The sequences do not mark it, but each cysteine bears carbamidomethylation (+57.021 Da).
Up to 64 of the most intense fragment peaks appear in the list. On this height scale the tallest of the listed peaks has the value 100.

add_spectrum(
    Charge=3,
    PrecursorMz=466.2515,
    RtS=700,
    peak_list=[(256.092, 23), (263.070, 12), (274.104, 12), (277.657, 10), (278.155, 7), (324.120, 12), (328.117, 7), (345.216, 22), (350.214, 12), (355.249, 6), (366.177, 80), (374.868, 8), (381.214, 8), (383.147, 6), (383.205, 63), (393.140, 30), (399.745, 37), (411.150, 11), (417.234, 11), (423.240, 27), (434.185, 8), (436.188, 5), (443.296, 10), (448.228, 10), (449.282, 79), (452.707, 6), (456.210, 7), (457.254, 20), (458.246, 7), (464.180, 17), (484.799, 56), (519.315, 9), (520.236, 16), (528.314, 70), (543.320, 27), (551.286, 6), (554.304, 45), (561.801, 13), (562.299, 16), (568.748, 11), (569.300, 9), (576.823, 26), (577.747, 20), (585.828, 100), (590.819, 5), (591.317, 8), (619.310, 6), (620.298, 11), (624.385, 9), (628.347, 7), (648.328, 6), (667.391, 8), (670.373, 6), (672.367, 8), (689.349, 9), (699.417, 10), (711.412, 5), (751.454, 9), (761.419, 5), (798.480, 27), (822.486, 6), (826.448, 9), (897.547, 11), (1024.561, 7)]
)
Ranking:
1. EPDSAVVRPTPTK: confident
Calculated monoisotopic mass: 1395.7358 Da
Mass error: -2.2 ppm
Matched intensity: 46%
Bonds covered: 9 of 12
Residues the ladder does not order: P9-T10, P11-K13
Peak annotations:
b3-H2O 324.12
y3 345.22
y6 2+ 350.21
y7 2+ 399.75
b4-H2O 411.15
y12 3+ 423.24
y8 2+ 449.28
y9 2+ 484.80
y10-H2O 2+ 519.32
y10 2+ 528.31
y5 543.32
y11-H2O 2+ 576.82
y11 2+ 585.83
y6 699.42
y7 798.48
y8 897.55
Apparently also in the isolation window: ASDPDDKLPPQGR, charge 3, m/z 465.90; its peaks: b3 274.10, y4 457.25, y5 554.30, y6 667.39

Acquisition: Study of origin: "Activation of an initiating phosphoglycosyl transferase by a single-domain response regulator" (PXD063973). The biological material was derived from Myxococcus xanthus DK 1622. Proteins were digested with trypsin. MS instrument: Orbitrap Exploris 480 | fragmentation: HCD.